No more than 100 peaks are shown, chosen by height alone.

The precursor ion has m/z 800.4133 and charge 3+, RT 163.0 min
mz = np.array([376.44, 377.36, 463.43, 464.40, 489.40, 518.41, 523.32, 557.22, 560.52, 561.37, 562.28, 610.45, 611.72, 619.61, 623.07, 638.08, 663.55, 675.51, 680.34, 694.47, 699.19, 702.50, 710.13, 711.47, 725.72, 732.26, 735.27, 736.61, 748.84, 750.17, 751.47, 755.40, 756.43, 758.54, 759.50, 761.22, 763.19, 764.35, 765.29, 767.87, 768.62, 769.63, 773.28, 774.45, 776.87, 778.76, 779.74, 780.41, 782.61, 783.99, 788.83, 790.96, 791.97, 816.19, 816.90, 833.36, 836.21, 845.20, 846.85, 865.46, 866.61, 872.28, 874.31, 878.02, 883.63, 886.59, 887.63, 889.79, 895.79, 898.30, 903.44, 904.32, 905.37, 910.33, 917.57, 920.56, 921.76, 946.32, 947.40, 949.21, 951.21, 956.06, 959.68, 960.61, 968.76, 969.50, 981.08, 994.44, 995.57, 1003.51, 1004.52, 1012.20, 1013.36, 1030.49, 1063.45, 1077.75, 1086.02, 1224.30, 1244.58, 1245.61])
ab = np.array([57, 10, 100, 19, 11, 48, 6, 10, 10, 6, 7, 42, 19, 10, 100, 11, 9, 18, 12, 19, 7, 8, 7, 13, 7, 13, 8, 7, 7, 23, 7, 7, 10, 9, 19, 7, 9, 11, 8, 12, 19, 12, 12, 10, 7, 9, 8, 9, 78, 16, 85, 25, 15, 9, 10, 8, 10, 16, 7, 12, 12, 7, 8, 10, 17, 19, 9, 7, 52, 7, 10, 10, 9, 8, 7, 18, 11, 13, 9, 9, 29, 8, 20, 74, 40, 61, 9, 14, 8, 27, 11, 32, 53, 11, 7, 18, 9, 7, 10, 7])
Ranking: {"RLDFTGNLIEDIEDGTFSK(tmt)": "99%"}
Formula: C103[13C]4H168N25[15N]O36
Explained intensity: 22%
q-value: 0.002
Protein: Mimecan (Ogn, Q62000)
Protein positions: 147-165
Taxon: Mus musculus
Neutral mass: 2398.218 Da
Residues whose order the peaks leave open: R1-L8, I9-D11, I12-E13
Labelled peaks:
376.44  y1
377.36  y1 iso1
463.43  y2
464.40  y2 iso1
610.45  y3
638.08  b11^2+
694.47  b12^2+ or y4-NH3
711.47  y4
751.47  y5-NH3
768.62  y5
769.63  y5 iso1
845.20  b15^2+
883.63  y6
895.79  b16^2+
917.57  b8

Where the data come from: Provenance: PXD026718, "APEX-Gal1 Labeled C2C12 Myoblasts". Organism of origin: Mus musculus. Conditions of this sample: strain: C2C12; material: myoblast cells; treatment: APEX-galectin-1 proximity labeling; extract: streptavidin enrichment of biotinylated proteins. Protease: trypsin. Instrument: Orbitrap Fusion, CID. Fragment tolerance: 0.5 m/z.